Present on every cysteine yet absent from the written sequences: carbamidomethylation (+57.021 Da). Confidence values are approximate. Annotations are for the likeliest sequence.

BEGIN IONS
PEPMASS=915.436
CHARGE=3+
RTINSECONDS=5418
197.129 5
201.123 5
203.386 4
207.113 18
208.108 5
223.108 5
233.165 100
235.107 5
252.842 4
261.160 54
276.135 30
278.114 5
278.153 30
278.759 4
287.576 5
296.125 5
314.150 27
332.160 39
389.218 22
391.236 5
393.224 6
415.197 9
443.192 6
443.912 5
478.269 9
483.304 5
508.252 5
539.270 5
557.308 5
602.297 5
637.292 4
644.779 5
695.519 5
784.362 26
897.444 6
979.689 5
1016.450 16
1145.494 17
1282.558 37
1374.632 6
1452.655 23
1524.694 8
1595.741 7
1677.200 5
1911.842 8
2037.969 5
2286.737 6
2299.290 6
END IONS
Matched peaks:
- 278.153: y(2) +MK
- 391.236: y(3) +I
- 478.269: y(4) +S
- 1016.450: y(8)
- 1145.494: y(9) +E
- 1282.558: y(10) +H
- 1452.655: y(12) +GI
- 1911.842: y(17)
- 261.160: b(2) +LF
- 389.218: b(3) +Q
- 233.165: a(2)
- 201.123: SI internal
- 207.113: SF-CO internal
- 235.107: SF internal
- 276.135: FQ internal
- 278.114: YN internal
- 314.150: PSF-H2O internal
- 332.160: PSF internal
Best hit: LFQPSFLGMEAAGIHETCYNSIMK (very likely)
PTMs: only the fixed ones
Calculated monoisotopic mass: 2743.2808 Da
Matched intensity: 71%
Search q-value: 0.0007
Measured neutral mass: 2743.286 Da

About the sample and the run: The digest was prepared with trypsin. Source instrument: Q Exactive.